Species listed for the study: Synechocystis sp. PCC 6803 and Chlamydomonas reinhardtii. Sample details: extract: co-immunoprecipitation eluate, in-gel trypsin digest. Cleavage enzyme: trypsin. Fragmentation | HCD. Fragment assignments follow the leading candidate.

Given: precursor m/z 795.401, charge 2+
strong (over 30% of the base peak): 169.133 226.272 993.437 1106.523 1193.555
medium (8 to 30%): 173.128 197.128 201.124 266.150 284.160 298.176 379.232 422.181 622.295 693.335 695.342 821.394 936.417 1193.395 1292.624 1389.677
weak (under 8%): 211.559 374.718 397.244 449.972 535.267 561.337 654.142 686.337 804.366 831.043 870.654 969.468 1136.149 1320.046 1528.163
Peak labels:
422.181,y3
535.267,y4
622.295,y5
693.335,y6
821.394,y7
936.417,y8
993.437,y9
1106.523,y10
1193.555,y11
1292.624,y12
1389.677,y13
695.342,y13++
201.124,b2
298.176,b3
397.244,b4
804.366,y7-NH3
686.337,y13-H2O++
379.232,b4-H2O
173.128,a2
169.133,int(PV-CO)
197.128,int(PV)
266.150,int(PVS-H2O)
284.160,int(PVS)
Best candidate: SLPVSLGDQASISC(cam)R (confidence 99%)
Mods: carbamidomethylation on C14 | Chemical formula: C65H112N20O24S | Theoretical neutral mass: 1588.7879 Da | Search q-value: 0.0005 | Peptide ends: one end was not made by the enzyme